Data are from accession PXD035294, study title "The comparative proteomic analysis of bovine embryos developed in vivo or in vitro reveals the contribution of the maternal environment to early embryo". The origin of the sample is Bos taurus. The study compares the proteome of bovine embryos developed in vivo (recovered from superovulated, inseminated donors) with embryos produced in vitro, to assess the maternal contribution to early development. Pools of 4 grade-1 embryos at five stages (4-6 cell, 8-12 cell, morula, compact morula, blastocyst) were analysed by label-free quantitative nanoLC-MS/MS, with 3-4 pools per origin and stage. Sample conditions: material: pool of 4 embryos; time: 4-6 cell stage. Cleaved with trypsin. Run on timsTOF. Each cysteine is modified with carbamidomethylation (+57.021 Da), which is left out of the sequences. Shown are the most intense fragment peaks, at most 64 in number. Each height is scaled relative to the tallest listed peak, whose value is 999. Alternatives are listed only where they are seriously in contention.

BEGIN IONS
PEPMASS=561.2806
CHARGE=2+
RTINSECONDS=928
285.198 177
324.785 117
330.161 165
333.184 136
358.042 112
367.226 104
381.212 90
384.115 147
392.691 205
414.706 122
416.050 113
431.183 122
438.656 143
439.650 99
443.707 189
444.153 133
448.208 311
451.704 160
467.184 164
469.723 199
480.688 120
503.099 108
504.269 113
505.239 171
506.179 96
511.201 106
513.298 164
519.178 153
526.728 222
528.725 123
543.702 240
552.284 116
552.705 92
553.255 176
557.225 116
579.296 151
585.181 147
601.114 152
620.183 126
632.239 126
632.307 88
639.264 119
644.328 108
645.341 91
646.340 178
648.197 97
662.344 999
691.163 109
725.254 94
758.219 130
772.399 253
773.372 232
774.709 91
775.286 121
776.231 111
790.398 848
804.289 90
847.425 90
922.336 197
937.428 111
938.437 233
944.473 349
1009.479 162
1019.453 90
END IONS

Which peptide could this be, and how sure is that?
IAM[+15.9949]QTLDTGR [99%]

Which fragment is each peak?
{"y3 +TGR": 333.184, "y4 +D": 448.208, "y6 +TL": 662.344, "y7 +Q": 790.398, "y8 +M[+15.9949]": 937.428, "y4-17": 431.183, "y6-18": 644.328, "y7-18": 772.399, "y7-17": 773.372, "y9-64": 944.473, "precursor-18^2": 552.284, "internal-TLD": 330.161}

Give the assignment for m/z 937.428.
m/z: 937.428 | Ion: y8 | Description: the last 8 residues (MQTLDTGR), charge 1+

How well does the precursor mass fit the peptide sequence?
Computed m/z 561.2846, giving -7.1 ppm error.